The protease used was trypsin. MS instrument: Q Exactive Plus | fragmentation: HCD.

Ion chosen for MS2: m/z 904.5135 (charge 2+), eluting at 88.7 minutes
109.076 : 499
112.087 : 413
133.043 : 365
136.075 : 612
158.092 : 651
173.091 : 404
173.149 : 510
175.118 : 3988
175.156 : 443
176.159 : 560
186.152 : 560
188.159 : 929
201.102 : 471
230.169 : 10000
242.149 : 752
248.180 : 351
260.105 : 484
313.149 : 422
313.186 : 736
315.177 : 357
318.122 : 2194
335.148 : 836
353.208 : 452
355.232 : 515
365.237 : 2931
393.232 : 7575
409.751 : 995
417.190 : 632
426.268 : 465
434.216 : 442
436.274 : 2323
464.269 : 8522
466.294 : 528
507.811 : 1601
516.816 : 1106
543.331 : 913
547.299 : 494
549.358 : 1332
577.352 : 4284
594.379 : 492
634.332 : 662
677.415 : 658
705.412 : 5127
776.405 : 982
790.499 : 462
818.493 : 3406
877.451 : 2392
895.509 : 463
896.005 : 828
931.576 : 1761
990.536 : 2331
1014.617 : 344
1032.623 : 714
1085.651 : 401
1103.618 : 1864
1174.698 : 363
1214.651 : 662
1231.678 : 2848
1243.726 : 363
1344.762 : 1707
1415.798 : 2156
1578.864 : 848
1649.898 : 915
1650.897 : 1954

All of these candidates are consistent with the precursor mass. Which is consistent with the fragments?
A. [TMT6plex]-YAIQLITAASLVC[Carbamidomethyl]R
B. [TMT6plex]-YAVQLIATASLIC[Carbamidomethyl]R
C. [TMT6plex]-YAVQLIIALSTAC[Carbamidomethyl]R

The answer is A.

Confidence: confident
What each peak is: 230.169 -> tag ion, 464.269 -> b2, 393.232 -> b1, 705.412 -> b4, 577.352 -> b3, 175.118 -> y1, 818.493 -> b5, 365.237 -> a1, 1231.678 -> y11, 877.451 -> y8, 990.536 -> y9, 436.274 -> a2, 318.122 -> y2-NH3, 1415.798 -> y13, 1103.618 -> y10, 931.576 -> b6, 1344.762 -> y12, 549.358 -> a3, 776.405 -> y7, 335.148 -> y2, 896.005 -> parent-NH3++, 242.149 -> internal-IQ, 313.186 -> internal-AIQ, 1032.623 -> b7, 634.332 -> y5, 1214.651 -> y11-NH3, 677.415 -> a4, 158.092 -> y1-NH3, 417.190 -> y3-NH3, 136.075 -> immonium Y, 355.232 -> internal-IQL, 547.299 -> y4, 260.105 -> internal-VC[Carbamidomethyl], 426.268 -> internal-AIQL, 895.509 -> parent-H2O++, 790.499 -> a5, 434.216 -> y3, 112.087 -> immonium R-NH3, 173.091 -> internal-TA, 1085.651 -> b8-H2O, 133.043 -> immonium C(cam), 1243.726 -> b10-H2O, 1174.698 -> b9, 1014.617 -> b7-H2O